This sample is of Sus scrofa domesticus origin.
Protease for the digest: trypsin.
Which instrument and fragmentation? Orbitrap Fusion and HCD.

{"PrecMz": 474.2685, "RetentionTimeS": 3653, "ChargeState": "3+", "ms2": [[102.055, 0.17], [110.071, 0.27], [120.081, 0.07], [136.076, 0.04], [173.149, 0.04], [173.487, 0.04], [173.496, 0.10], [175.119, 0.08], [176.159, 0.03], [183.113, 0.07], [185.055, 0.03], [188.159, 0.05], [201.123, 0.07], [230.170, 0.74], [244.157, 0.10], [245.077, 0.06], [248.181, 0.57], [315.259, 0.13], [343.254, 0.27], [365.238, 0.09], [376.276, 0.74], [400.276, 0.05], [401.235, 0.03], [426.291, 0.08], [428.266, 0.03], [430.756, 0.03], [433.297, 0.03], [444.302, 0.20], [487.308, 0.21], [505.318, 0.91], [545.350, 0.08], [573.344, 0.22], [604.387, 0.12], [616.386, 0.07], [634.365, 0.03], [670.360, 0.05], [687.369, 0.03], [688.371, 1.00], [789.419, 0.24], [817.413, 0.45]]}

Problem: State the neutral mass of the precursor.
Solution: The value is 1419.784 Da, the product of (m/z − 1.00728) and 3.

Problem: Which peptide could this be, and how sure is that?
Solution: [+229.1629]-LTEDEVEK[+229.1629] (secure)

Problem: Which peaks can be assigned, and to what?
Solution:
102.055  immonium E
230.170  intact tag
244.157  y2-H2O 2+
245.077  internal ED
315.259  a1
343.254  b1
376.276  y1
426.291  b2-H2O
444.302  b2
487.308  y2-H2O
505.318  y2
545.350  a3
573.344  b3
604.387  y3
670.360  b4-H2O
688.371  b4
789.419  a5
817.413  b5

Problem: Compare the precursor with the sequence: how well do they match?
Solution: Since the calculated m/z is 474.2694, the error works out to -1.8 ppm.